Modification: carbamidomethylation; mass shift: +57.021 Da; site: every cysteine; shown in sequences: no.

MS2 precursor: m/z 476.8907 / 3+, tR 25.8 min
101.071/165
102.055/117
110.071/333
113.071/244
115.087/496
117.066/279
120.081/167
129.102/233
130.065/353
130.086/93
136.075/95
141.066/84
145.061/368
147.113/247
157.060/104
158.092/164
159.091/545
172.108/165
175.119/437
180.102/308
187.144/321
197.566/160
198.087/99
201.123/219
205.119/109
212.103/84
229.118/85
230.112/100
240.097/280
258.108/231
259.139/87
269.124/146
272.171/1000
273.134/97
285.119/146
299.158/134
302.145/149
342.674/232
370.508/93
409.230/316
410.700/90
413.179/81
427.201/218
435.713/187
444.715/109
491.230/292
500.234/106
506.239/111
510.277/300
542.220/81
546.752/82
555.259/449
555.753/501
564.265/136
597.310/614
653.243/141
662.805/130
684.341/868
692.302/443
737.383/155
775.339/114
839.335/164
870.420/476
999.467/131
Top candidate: SGR(cit)QEWSSTHPR (prob. 0.95)
Mods: citrullination on R3
Formula: C59H89N21O21
Monoisotopic mass: 1427.6542 Da
Intensity explained: 64%
Backbone bonds with an ion: 10 of 11
Neutral mass: 1427.650 Da
Stretches of unproven order: S1-G2
Matched peaks:
101.071: Q immonium
102.055: E immonium
110.071: H immonium
117.066: a2
145.061: b2
158.092: y1-NH3
159.091: W immonium
175.119: y1
205.119: y3++
230.112: int. QE-CO
240.097: int. QE-H2O
258.108: int. QE
272.171: y2
285.119: b3-NH3
299.158: y5++
302.145: b3
342.674: y6++
409.230: y3
413.179: b4-NH3
427.201: y7-NH3++
435.713: y7++
491.230: y8-H2O++
500.234: y8++
510.277: y4
542.220: b5-NH3
555.259: y9-H2O++
555.753: y9-NH3++
564.265: y9++
597.310: y5
662.805: y11-NH3++
684.341: y6
870.420: y7
999.467: y8

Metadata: The sample comes from Homo sapiens. Conditions of this sample: material: saliva; clinical group: healthy; fraction: 7. Fragmentation was carried out by HCD.